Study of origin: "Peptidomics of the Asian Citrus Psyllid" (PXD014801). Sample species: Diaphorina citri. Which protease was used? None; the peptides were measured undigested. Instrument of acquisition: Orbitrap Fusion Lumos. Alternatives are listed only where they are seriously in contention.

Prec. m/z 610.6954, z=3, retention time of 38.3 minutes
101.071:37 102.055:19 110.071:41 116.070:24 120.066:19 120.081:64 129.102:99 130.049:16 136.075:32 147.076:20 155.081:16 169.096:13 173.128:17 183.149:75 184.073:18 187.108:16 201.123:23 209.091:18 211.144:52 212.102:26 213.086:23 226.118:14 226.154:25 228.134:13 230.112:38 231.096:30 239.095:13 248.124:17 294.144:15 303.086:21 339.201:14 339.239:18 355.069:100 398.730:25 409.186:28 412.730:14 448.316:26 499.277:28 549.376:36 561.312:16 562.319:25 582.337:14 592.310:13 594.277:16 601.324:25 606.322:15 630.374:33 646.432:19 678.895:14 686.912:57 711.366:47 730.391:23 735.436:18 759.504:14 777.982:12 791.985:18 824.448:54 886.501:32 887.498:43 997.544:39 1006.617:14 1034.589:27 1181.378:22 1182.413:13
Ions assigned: 101.071 Q immonium, 102.055 y1-H2O, 120.066 y1, 183.149 a2, 211.144 b2, 230.112 y2-H2O, 231.096 y2-NH3, 248.124 y2, 339.201 int PIQ, 339.239 b3, 412.730 b7 2+, 549.376 int PIKPI, 630.374 b11 2+, 646.432 int PIKPIP, 686.912 b12 2+, 711.366 b6, 735.436 b13 2+, 791.985 b14 2+, 824.448 b7, 1006.617 y9, 1034.589 b9
Rank 1: IPKENELPIKPIPIQT 99%
Modified residues: none | Calculated monoisotopic mass: 1829.0662 Da | Precursor error: -1.0 ppm | Explained intensity: 37% | Backbone bonds with an ion: 10 of 15 | Measured neutral mass: 1829.064 Da